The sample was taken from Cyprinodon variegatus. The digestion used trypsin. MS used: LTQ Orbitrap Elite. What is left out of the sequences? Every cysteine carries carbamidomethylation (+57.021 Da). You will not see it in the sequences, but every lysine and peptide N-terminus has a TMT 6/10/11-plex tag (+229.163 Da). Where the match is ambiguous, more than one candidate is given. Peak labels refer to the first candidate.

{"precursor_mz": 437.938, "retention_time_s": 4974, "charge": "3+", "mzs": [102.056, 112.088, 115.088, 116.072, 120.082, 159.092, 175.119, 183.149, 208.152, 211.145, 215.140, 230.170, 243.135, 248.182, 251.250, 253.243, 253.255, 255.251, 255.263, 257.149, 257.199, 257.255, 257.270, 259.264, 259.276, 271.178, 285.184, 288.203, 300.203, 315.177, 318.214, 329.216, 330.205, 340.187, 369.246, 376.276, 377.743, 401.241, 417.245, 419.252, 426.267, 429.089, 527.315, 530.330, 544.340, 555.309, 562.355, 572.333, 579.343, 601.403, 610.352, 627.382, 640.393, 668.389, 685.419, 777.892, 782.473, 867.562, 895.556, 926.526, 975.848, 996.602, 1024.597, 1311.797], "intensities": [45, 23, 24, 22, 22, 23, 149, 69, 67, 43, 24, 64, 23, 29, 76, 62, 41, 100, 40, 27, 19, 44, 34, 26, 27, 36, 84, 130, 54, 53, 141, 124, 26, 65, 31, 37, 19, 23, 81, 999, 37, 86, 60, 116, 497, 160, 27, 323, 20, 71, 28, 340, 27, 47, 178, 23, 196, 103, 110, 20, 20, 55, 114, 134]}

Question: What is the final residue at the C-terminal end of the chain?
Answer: That is arginine (R).

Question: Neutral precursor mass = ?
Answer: 1310.792 Da, obtained as 3 × (m/z − 1.00728).

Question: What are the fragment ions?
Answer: 175.119 [y1] | 288.203 [y2] | 417.245 [y3] | 530.330 [y4] | 627.382 [y5] | 926.526 [y8] | 572.333 [b3] | 685.419 [b4] | 782.473 [b5] | 895.556 [b6] | 1024.597 [b7] | 271.178 [y2-NH3] | 610.352 [y5-NH3] | 426.267 [b2-NH3] | 555.309 [b3-NH3] | 668.389 [b4-NH3] | 544.340 [a3] | 867.562 [a6] | 996.602 [a7] | 1311.797 [p] | 183.149 [int(IP-CO)] | 211.145 [int(IP)] | 215.140 [int(EI-CO)] | 243.135 [int(EI)] | 340.187 [int(EIP)] | 102.056 [immonium E] | 112.088 [immonium R-NH3] | 230.170 [cleaved tag]

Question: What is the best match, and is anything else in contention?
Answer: RGEIPLELR (prob. 99%)

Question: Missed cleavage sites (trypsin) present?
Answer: 1 found, after R1.

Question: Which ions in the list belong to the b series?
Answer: b3, b4, b5, b6 and b7.

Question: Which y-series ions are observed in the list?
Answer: y1, y2, y3, y4, y5 and y8.